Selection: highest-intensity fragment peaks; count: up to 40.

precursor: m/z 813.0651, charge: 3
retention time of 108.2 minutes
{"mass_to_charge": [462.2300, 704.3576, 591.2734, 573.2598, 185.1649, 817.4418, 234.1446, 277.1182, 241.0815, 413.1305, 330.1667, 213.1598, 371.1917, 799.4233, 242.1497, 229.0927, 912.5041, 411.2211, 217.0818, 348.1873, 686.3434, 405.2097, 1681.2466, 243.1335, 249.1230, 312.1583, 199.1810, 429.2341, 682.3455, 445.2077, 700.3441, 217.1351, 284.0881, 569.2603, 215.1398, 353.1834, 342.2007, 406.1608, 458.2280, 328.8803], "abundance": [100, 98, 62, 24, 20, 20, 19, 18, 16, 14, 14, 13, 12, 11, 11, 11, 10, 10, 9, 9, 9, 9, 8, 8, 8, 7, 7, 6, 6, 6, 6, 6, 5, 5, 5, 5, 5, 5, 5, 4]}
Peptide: VISELQELFEEGDMIIEGGNSK, probability 99%
PTMs: none
Molecular formula: C105H169N25O39S
Theoretical neutral mass: 2436.1730 Da
Precursor mass error: +0.2 ppm
Share of listed intensity explained: 87%
Bond coverage: 11 of 21
Protein's organism: Priestia megaterium
Order not shown by the fragments: V1-I2, S3-E4, L5-E7, F9-M14, S21-K22
Ions assigned: {"234.1446": "y(2)", "348.1873": "y(3)", "405.2097": "y(4)", "462.2300": "y(5)", "591.2734": "y(6)", "704.3576": "y(7)", "817.4418": "y(8)", "213.1598": "b(2)", "429.2341": "b(4)", "799.4233": "b(7)", "912.5041": "b(8)", "445.2077": "y(5)-NH3", "573.2598": "y(6)-H2O", "686.3434": "y(7)-H2O", "411.2211": "b(4)-H2O", "185.1649": "a(2)", "215.1398": "internal EL-CO", "217.0818": "internal SE", "229.0927": "internal GGN", "242.1497": "internal LQ", "243.1335": "internal EL", "249.1230": "internal FE-CO", "277.1182": "internal FE", "312.1583": "internal ISE-H2O", "330.1667": "internal ISE", "353.1834": "internal ELQ-H2O", "371.1917": "internal ELQ", "406.1608": "internal FEE", "458.2280": "internal SELQ"}

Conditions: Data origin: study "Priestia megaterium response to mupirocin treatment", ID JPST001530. Sample species: Priestia megaterium NBRC 15308 = ATCC 14581. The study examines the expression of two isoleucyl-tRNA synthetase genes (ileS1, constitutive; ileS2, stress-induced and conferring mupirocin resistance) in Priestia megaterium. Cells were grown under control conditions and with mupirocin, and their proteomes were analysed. Digestion protease: trypsin. Measurements were performed with Q Exactive as the instrument.